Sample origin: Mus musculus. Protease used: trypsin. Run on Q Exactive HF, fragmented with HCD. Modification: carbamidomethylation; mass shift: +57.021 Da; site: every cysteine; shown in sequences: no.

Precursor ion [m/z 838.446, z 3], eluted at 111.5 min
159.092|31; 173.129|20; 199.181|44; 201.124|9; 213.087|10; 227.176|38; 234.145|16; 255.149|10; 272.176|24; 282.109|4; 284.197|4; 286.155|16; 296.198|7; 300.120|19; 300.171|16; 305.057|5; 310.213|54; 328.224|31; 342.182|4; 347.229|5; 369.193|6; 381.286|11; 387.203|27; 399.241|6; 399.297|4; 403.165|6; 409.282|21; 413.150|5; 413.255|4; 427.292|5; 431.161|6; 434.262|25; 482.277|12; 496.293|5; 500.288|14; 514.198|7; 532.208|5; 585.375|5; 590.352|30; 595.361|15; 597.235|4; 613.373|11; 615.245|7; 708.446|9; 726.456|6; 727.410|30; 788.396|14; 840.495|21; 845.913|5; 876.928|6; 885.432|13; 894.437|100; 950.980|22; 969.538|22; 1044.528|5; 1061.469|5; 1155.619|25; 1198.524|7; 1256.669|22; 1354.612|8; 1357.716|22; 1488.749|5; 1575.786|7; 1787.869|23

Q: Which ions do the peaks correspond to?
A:
m/z 159.092: imm W
m/z 173.129: internal TV-28
m/z 199.181: a2
m/z 201.124: internal TV
m/z 213.087: internal PD
m/z 227.176: b2
m/z 234.145: y2
m/z 272.176: internal WL-28
m/z 282.109: internal PDS-18
m/z 286.155: internal VW
m/z 300.120: internal PDS
m/z 300.171: internal WL
m/z 310.213: b3-18
m/z 328.224: b3
m/z 347.229: y3
m/z 369.193: internal TVW-18
m/z 387.203: internal TVW
m/z 399.241: internal VWL
m/z 399.297: a4
m/z 409.282: b4-18
m/z 427.292: b4
m/z 431.161: internal PDSM
m/z 434.262: y4
m/z 496.293: internal VWLP
m/z 500.288: internal LTVW
m/z 532.208: internal PDSMT
m/z 585.375: a5
m/z 590.352: y6
m/z 595.361: b5-18
m/z 613.373: b5
m/z 708.446: b6-18
m/z 726.456: b6
m/z 727.410: y7
m/z 788.396: y14^2
m/z 840.495: y8
m/z 845.913: y15^2
m/z 885.432: y16-18^2
m/z 894.437: y16^2
m/z 950.980: y17^2
m/z 969.538: y9
m/z 1155.619: y10
m/z 1256.669: y11
m/z 1357.716: y12
m/z 1488.749: y13
m/z 1575.786: y14
m/z 1787.869: y16

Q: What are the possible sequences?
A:
#1 LLTVWLPDSMTTWEIHGVSLSK | 0.99